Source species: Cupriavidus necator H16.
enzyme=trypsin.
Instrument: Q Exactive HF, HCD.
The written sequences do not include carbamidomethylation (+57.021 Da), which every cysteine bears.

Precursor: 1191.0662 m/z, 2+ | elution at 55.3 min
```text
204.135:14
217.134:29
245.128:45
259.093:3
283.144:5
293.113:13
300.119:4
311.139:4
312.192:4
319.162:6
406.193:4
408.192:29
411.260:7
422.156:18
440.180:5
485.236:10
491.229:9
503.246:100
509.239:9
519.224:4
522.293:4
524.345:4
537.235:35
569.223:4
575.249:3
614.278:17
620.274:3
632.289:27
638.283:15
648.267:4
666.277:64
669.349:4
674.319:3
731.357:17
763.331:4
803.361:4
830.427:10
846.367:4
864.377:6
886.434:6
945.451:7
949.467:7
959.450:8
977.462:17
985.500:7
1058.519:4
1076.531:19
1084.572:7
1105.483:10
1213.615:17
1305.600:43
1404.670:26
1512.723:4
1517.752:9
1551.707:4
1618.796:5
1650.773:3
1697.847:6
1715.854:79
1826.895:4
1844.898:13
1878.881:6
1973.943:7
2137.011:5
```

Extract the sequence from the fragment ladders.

The precursor's neutral mass is 2380.118 Da, given m/z 1191.0662 and charge 2+.

Reading the y ions from the C-terminus, with water plus a proton (19.018) as the start:
y2 204.135: +185.117 = maybe G + K; order not shown
y3 319.162: +115.027 = D
y4 406.193: +87.031 = S
y5 503.246: +97.053 = P
y6 632.289: +129.043 = E
y7 731.357: +99.068 = V
y8 830.427: +99.070 = V
y9 945.451: +115.024 = D
y10 1105.483: +160.032 = C(+57.02)
y12 1305.600: +200.117 = maybe L/I + S, or T + V; order not shown
y13 1404.670: +99.070 = V
y14 1517.752: +113.082 = L/I
y15 1618.796: +101.044 = T
y16 1715.854: +97.058 = P
y17 1844.898: +129.044 = E
y18 1973.943: +129.045 = E
y19 2137.011: +163.068 = Y
Remaining mass between the last y ion and MH+: 244.11 = maybe F + P, or L/I + M; order not shown

Start at 1.007 (a proton) and follow the b series from the N-terminus:
b2 245.128: +244.121 = maybe F + P, or L/I + M; order not shown
b3 408.192: +163.064 = Y
b4 537.235: +129.043 = E
b5 666.277: +129.042 = E
b6 763.331: +97.054 = P
b7 864.377: +101.046 = T
b8 977.462: +113.085 = L/I
b9 1076.531: +99.069 = V
b ion 1551.707: +475.176 = a gap, not read here
b ion 1650.773: +99.066 = V
b ion 1878.881: +228.108 = maybe D + L/I, or E + V, or M + P; order not shown

The steps fix [244.121 Da]YEEPTLV[200.117 Da]CDVVEPSD[185.117 Da], where a mass stands for residues that they leave open. L stands for leucine or isoleucine, which have the same mass.

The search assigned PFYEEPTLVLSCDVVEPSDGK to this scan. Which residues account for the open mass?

244.121 = PF (calculated 244.121)
200.117 = LS (calculated 200.116)
185.117 = GK (calculated 185.116)
Calculated mass 2380.114 Da; observed 2380.118 Da.

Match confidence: 0.99
Peaks accounted for: 204.135: y2, 319.162: y3, 406.193: y4, 503.246: y5, 632.289: y6, 731.357: y7, 830.427: y8, 945.451: y9, 1105.483: y10, 1305.600: y12, 1404.670: y13, 1517.752: y14, 1618.796: y15, 1715.854: y16, 1844.898: y17, 1973.943: y18, 2137.011: y19, 245.128: b2, 408.192: b3, 537.235: b4, 666.277: b5, 763.331: b6, 864.377: b7, 977.462: b8, 1076.531: b9, 1551.707: b13, 1650.773: b14, 1878.881: b16, 485.236: y5-H2O, 614.278: y6-H2O, 1697.847: y16-H2O, 1826.895: y17-H2O, 519.224: b4-H2O, 648.267: b5-H2O, 846.367: b7-H2O, 959.450: b8-H2O, 1058.519: b9-H2O, 217.134: a2, 509.239: a4, 638.283: a5, 949.467: a8, 259.093: internal EE, 283.144: internal FY-CO, 293.113: internal YE, 300.119: internal PSD, 311.139: internal FY, 312.192: internal PTL, 411.260: internal PTLV, 422.156: internal YEE, 440.180: internal FYE, 524.345: internal PTLVL, 569.223: internal FYEE